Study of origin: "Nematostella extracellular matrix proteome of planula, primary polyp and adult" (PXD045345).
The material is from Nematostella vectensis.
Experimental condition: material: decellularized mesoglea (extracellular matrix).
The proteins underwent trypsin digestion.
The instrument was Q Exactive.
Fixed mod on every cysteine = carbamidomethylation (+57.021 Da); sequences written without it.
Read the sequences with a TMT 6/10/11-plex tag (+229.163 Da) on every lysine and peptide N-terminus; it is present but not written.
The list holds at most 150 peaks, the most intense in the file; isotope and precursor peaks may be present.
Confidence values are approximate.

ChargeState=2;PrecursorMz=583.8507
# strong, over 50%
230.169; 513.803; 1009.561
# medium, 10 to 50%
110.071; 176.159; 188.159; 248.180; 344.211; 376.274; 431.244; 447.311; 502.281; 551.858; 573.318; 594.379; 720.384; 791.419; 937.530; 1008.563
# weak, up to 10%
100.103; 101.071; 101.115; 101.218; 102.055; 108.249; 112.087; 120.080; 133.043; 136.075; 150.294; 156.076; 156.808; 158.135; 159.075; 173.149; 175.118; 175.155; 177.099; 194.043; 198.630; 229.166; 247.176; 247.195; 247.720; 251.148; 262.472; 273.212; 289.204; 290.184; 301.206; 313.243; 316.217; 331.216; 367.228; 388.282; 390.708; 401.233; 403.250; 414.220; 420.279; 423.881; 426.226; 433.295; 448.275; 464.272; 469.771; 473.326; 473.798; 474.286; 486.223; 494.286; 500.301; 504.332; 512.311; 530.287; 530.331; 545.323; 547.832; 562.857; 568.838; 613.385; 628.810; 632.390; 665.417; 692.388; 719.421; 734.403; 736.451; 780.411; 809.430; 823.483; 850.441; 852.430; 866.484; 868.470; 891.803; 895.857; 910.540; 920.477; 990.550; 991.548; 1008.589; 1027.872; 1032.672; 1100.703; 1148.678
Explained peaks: 376.274 [y1], 447.311 [y2], 594.379 [y3], 665.417 [y4], 736.451 [y5], 823.483 [y6], 344.211 [b1], 431.244 [b2], 502.281 [b3], 573.318 [b4], 720.384 [b5], 791.419 [b6], 719.421 [y5-NH3], 414.220 [b2-NH3], 316.217 [a1], 403.250 [a2], 474.286 [a3], 545.323 [a4], 692.388 [a5], 120.080 [Imm-F], 230.169 [intact tag]
Call: NSAAFAK
Estimated probability: 0.99
Theoretical neutral mass: 1165.6861 Da
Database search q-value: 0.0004
Protein match: Endothelin-converting enzyme 1 (NEMVEDRAFT_v1g208887, A7S9L3)
Residues: 763-769
Residues whose order the peaks leave open: none